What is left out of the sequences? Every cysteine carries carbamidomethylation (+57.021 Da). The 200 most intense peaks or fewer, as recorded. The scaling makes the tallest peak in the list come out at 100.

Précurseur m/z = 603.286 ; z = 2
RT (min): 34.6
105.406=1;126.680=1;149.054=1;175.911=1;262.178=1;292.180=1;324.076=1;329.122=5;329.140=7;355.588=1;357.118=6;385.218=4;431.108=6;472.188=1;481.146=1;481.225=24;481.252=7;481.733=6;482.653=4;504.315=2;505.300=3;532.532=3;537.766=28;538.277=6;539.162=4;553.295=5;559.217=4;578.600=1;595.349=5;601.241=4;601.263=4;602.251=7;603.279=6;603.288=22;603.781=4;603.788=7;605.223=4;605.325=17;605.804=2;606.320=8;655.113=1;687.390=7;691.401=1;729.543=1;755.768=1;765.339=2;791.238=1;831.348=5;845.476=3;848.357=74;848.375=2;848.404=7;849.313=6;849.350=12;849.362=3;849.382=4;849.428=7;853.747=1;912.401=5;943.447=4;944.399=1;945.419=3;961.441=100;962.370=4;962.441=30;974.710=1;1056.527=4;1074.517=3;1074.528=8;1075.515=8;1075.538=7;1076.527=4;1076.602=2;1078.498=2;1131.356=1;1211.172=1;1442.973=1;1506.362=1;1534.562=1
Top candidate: MLLY[Phospho]TEVTR
Probability: 99%
Other possibilities: none close
Mods: phosphorylation on Y4; Chemical formula: C50H85N12O18PS; Monoisotopic mass: 1204.5563 Da; Neutral mass: 1204.557 Da
Fragment annotation:
- y(5)+, 605.325
- y(6)+, 848.357
- y(7)+, 961.441
- y(7)++, 481.225
- y(8)+, 1074.528
- y(8)++, 537.766
- b(4)+, 601.241
- b(7)-H2O+, 912.401
- parent++, 603.288
- parent++ 13C, 603.788
- y(7)+ 13C, 962.441
- y(8)+ 13C, 1075.538

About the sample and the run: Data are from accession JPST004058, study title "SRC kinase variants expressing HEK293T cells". Sampled organism(s): Homo sapiens. Experimental condition: strain: HEK293T; material: cell lysate; extract: TiO2 phosphopeptide enrichment. Enzyme: trypsin.